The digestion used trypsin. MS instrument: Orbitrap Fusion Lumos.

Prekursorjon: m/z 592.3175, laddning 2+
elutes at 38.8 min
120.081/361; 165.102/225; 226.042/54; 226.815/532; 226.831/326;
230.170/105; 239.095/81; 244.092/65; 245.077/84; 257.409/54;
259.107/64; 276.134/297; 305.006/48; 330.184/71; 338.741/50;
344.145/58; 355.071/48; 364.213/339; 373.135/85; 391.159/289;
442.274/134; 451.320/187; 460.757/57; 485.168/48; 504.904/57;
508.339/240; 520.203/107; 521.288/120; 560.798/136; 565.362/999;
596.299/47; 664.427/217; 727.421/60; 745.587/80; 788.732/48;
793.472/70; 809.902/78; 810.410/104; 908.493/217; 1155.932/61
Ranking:
1. FQDEVGGK(tmtpro) (99%)
PTMs: a TMTpro tag on K8 | Error: -0.1 ppm | Intensity explained: 53%
Peak identities:
120.081 imm(F)
244.092 int(QD)
245.077 int(DE)
259.107 b2-NH3
276.134 b2
344.145 int(DEV)
373.135 int(QDE)
391.159 b3
451.320 y1
508.339 y2
520.203 b4
565.362 y3
664.427 y4
793.472 y5
908.493 y6